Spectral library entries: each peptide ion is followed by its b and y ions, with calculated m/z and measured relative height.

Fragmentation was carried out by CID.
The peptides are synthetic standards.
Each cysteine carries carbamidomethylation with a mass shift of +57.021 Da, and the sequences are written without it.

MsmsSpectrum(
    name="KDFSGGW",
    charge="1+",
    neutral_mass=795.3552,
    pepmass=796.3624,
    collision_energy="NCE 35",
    peaks={
    244.129: (18, "b2"),
    262.119: (15, "y2"),
    319.140: (11, "y3"),
    391.198: (42, "b3"),
    406.172: (28, "y4"),
    478.230: (21, "b4"),
    535.251: (48, "b5"),
    553.241: (60, "y5"),
    592.273: (100, "b6"),
    668.267: (23, "y6")
}
)

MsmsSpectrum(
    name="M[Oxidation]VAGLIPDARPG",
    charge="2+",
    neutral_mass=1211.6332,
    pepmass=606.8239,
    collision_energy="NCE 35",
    peaks={
    173.092: (2, "y2"),
    247.111: (14, "b2"),
    318.148: (22, "b3"),
    329.193: (9, "y3"),
    375.170: (6, "b4"),
    400.230: (100, "y4"),
    419.743: (1, "y8++"),
    448.253: (2, "y9++"),
    483.772: (4, "y10++"),
    488.254: (58, "b5"),
    515.257: (5, "y5"),
    520.781: (11, "b10++"),
    533.306: (4, "y11++"),
    569.308: (20, "b11++"),
    612.310: (75, "y6"),
    698.391: (4, "b7"),
    725.394: (72, "y7"),
    813.417: (9, "b8"),
    838.478: (11, "y8"),
    884.455: (8, "b9"),
    895.500: (52, "y9"),
    966.537: (40, "y10"),
    1040.556: (16, "b10"),
    1065.605: (1, "y11")
}
)

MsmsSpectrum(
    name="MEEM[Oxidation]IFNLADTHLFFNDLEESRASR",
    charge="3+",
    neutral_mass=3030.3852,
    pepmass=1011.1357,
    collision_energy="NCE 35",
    peaks={
    353.186: (1, "y6++"),
    390.133: (3, "b3"),
    417.707: (1, "y7++"),
    474.249: (8, "y8++"),
    531.762: (2, "y9++"),
    537.168: (7, "b4"),
    576.321: (4, "y5"),
    588.784: (3, "y10++"),
    650.252: (5, "b5"),
    662.318: (6, "y11++"),
    705.364: (2, "y6"),
    724.813: (2, "b12++"),
    735.852: (15, "y12++"),
    781.355: (4, "b13++"),
    792.394: (9, "y13++"),
    797.321: (4, "b6"),
    834.406: (3, "y7"),
    854.889: (3, "b14++"),
    860.924: (14, "y14++"),
    911.364: (65, "b7"),
    928.423: (4, "b15++"),
    947.490: (18, "y8"),
    968.961: (19, "y16++"),
    985.445: (3, "b16++"),
    1024.448: (3, "b8"),
    1061.022: (30, "y18++"),
    1062.517: (10, "y9"),
    1095.485: (2, "b9"),
    1099.500: (2, "b18++"),
    1118.043: (58, "y19++"),
    1164.022: (1, "b19++"),
    1176.560: (2, "y10"),
    1191.577: (100, "y20++"),
    1210.512: (3, "b10"),
    1228.543: (1, "b20++"),
    1248.119: (27, "y21++"),
    1272.059: (2, "b21++"),
    1311.560: (2, "b11"),
    1321.637: (10, "y22++"),
    1323.629: (1, "y11"),
    1350.109: (2, "b22++"),
    1386.158: (12, "y23++"),
    1448.618: (2, "b12"),
    1450.680: (3, "y24++"),
    1470.697: (2, "y12"),
    1561.703: (3, "b13")
}
)

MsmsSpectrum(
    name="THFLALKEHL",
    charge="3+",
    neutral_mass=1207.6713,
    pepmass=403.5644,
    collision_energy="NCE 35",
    peaks={
    132.102: (8, "y1"),
    239.114: (33, "b2"),
    263.653: (5, "y4++"),
    269.161: (3, "y2"),
    320.195: (8, "y5++"),
    342.197: (3, "b6++"),
    355.713: (7, "y6++"),
    386.182: (75, "b3"),
    412.255: (7, "y7++"),
    470.766: (2, "b8++"),
    485.790: (100, "y8++"),
    499.266: (5, "b4"),
    526.298: (13, "y4"),
    539.296: (52, "b9++"),
    554.319: (16, "y9++"),
    570.303: (13, "b5"),
    639.382: (7, "y5"),
    683.388: (5, "b6"),
    710.420: (8, "y6")
}
)

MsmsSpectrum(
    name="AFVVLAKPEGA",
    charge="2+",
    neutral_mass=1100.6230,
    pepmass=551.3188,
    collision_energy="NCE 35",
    peaks={
    219.113: (10, "b2"),
    276.119: (1, "y3"),
    286.656: (1, "y6++"),
    318.181: (20, "b3"),
    343.198: (3, "y7++"),
    365.237: (2, "b7++"),
    373.172: (23, "y4"),
    392.732: (2, "y8++"),
    413.763: (4, "b8++"),
    417.250: (23, "b4"),
    442.266: (13, "y9++"),
    478.284: (13, "b9++"),
    501.267: (58, "y5"),
    506.795: (18, "b10++"),
    515.800: (25, "y10++"),
    530.334: (100, "b5"),
    572.304: (62, "y6"),
    601.371: (43, "b6"),
    685.388: (37, "y7"),
    729.466: (18, "b7"),
    784.456: (28, "y8"),
    826.519: (2, "b8"),
    883.525: (13, "y9"),
    955.561: (9, "b9"),
    1012.583: (1, "b10")
}
)